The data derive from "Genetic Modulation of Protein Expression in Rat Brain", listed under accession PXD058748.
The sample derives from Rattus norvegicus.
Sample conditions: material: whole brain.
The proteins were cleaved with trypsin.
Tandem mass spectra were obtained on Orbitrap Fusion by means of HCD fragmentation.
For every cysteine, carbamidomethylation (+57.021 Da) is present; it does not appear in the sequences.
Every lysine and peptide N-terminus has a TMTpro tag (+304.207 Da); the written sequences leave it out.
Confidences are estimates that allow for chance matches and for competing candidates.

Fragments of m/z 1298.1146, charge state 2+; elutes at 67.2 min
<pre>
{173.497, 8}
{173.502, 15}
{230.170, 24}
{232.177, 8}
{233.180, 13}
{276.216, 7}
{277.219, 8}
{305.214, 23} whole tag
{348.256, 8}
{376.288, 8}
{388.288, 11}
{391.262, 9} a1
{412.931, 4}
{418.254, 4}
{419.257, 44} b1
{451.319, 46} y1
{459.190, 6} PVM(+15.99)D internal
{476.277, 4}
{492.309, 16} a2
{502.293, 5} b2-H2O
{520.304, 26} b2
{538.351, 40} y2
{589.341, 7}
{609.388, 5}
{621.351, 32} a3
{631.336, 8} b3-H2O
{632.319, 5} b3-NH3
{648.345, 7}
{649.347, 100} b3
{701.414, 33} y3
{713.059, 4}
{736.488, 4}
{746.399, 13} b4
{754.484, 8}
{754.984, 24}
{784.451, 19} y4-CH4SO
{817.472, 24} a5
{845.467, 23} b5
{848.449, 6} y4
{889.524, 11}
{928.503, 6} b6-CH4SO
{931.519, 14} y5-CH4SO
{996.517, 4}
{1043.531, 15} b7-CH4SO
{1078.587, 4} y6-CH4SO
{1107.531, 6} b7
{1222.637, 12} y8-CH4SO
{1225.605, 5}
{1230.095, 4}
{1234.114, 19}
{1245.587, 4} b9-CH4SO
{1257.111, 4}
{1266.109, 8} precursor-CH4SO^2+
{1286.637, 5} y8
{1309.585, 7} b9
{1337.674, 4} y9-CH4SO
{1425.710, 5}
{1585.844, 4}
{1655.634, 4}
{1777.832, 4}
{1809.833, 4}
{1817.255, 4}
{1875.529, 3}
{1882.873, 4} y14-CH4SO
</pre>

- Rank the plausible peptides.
  NTEPVM(+15.99)DSDGSFFM(+15.99)YSK
Chance of being right: 99%